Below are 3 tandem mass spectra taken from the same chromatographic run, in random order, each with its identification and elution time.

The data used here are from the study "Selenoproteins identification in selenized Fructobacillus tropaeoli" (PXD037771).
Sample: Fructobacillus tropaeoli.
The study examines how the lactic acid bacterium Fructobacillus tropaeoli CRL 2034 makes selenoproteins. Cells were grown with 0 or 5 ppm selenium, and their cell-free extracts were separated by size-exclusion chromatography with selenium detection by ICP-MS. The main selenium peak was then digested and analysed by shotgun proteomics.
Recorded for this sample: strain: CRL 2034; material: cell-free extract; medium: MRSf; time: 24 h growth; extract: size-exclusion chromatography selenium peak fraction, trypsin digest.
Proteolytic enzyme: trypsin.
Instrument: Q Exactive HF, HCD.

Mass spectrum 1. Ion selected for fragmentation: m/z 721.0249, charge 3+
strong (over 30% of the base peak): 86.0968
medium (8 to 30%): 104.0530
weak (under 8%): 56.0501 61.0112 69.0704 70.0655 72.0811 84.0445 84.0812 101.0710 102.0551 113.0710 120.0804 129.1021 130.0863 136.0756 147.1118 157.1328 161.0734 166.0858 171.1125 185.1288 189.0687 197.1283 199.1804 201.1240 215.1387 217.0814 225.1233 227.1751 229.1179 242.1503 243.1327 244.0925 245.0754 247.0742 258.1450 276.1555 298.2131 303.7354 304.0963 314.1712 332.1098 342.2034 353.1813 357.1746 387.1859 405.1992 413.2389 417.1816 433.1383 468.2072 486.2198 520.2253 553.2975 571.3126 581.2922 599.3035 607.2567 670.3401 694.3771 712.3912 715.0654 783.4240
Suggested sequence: ELQDIIAILGMDELSDEEK
ID confidence: secure, 99%
Peaks accounted for: y1 147.1118, y2 276.1555, y3 405.1992, y4 520.2253, y5 607.2567, b2 243.1327, b4 486.2198, b5 599.3035, b6 712.3912, b7 783.4240, y1-H2O 129.1021, y1-NH3 130.0863, y2-H2O 258.1450, y3-H2O 387.1859, b2-H2O 225.1233, b3-H2O 353.1813, b4-H2O 468.2072, b5-H2O 581.2922, b6-H2O 694.3771, a1 102.0551, a2 215.1387, a5 571.3126, int(IA-CO) 157.1328, int(GM-CO) 161.0734, int(LG) 171.1125, int(IA) 185.1288, int(GM) 189.0687, int(II-CO) 199.1804, int(LS) 201.1240, int(DE-CO) 217.0814, int(II) 227.1751, int(DI) 229.1179, int(LQ) 242.1503, int(QD) 244.0925, int(DE) 245.0754, int(MD) 247.0742, int(IIA) 298.2131, int(GMD) 304.0963, int(SDE) 332.1098, int(DII) 342.2034, int(LQD) 357.1746, int(DIIA) 413.2389, int(LGMD) 417.1816, int(GMDE) 433.1383, E-H2O immonium 84.0445, K-NH3 immonium 84.0812, L/I immonium 86.0968, Q immonium 101.0710, M immonium 104.0530
RT: 78.3 min

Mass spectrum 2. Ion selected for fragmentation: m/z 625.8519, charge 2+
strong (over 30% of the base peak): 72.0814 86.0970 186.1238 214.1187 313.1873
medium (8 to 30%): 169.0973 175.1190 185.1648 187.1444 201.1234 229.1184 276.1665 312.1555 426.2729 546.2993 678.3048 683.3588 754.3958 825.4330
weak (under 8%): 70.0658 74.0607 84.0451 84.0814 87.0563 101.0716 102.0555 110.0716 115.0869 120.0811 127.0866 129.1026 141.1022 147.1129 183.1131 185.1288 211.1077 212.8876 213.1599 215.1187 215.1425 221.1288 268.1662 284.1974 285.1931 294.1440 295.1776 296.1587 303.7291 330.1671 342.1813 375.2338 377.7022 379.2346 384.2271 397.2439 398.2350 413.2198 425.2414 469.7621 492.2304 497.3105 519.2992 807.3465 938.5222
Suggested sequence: NVVIAAHGNSLR
ID confidence: secure, 99%
Peaks accounted for: y1 175.1190, y3 375.2338, y5 546.2993, y6 683.3588, y6++ 342.1813, y7 754.3958, y7++ 377.7022, y8 825.4330, y8++ 413.2198, y9 938.5222, y9++ 469.7621, y10++ 519.2992, b2 214.1187, b3 313.1873, b4 426.2729, b5 497.3105, b3-H2O 295.1776, b3-NH3 296.1587, a1 87.0563, a2 186.1238, a3 285.1931, int(SL-H2O) 183.1131, int(IA) 185.1288, int(VI-CO) 185.1648, int(SL) 201.1234, int(VI) 213.1599, int(VIA) 284.1974, V immonium 72.0814, L/I immonium 86.0970, H immonium 110.0716
RT: 31.9 min

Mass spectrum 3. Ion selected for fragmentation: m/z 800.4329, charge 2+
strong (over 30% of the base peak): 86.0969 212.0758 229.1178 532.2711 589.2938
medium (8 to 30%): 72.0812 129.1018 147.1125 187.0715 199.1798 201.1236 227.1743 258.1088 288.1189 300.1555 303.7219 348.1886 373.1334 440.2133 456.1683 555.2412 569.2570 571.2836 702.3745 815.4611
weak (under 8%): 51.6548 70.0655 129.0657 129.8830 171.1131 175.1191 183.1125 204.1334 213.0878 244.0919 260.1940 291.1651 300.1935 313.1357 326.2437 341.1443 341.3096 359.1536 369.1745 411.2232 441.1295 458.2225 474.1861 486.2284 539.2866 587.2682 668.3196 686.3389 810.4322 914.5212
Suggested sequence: IDAGETVVLIGPSGSGK
ID confidence: secure, 99%
Peaks accounted for: y1 147.1125, y2 204.1334, y3 291.1651, y4 348.1886, y6 532.2711, y7 589.2938, y8 702.3745, y9 815.4611, y10 914.5212, b2 229.1178, b3 300.1555, b5 486.2284, b6 587.2682, b7 686.3389, y1-H2O 129.1018, y7-H2O 571.2836, b6-H2O 569.2570, b7-H2O 668.3196, a2 201.1236, a5 458.2225, int(AG) 129.0657, int(IG) 171.1131, int(DA) 187.0715, int(LI-CO) 199.1798, int(LI) 227.1743, int(DAG) 244.0919, int(AGE) 258.1088, int(GET) 288.1189, int(TVV) 300.1935, int(VLI) 326.2437, int(AGET) 359.1536, int(DAGE) 373.1334, P immonium 70.0655, V immonium 72.0812, L/I immonium 86.0969
RT: 49.0 min